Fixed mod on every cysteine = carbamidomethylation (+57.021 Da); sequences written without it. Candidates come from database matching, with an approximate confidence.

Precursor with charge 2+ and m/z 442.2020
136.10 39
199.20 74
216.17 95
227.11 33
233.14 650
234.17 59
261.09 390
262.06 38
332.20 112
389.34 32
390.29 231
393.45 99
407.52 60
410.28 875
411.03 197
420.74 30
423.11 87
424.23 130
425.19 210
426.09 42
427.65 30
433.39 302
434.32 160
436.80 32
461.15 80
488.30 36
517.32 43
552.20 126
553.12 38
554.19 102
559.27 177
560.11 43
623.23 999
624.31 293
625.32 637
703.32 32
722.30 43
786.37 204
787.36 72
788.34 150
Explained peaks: 136.10 Y immonium | 233.14 a2 | 261.09 b2 | 332.20 b3 | 423.11 y3 | 433.39 prec-H2O 2+ | 461.15 b4 | 552.20 y4 | 553.12 y4 iso1 | 623.23 y5 | 624.31 y5 iso1 | 786.37 y6 | 787.36 y6 iso1
Suggested sequence: PYAETM[Oxidation]R
Conf.: 98%
Modifications: oxidation on M6
Calculated mass: 882.3906 Da
Mass error: -1.3 ppm
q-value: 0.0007
Protein: ATP synthase gamma chain (atpG, P0ABA8)
Protein positions: 44-50
Species: Escherichia coli
Order not fixed by the main ion series: T5-R7

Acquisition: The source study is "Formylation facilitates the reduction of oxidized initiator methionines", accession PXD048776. Biological source: Escherichia coli. The study asks how formylation or acetylation of initiator methionines affects their oxidation and their enzymatic reduction by methionine sulfoxide reductases. These two runs appear to be in vitro assays of a formylated MobB N-terminal substrate reduced by MsrA or by MsrB. Recorded for this sample: method: C18 nanoLC, Orbitrap Fusion Lumos, positive mode, DDA CID. Proteolysis: trypsin. Fragmented by CID. Fragments were measured at unit resolution, so match them within 0.5 m/z.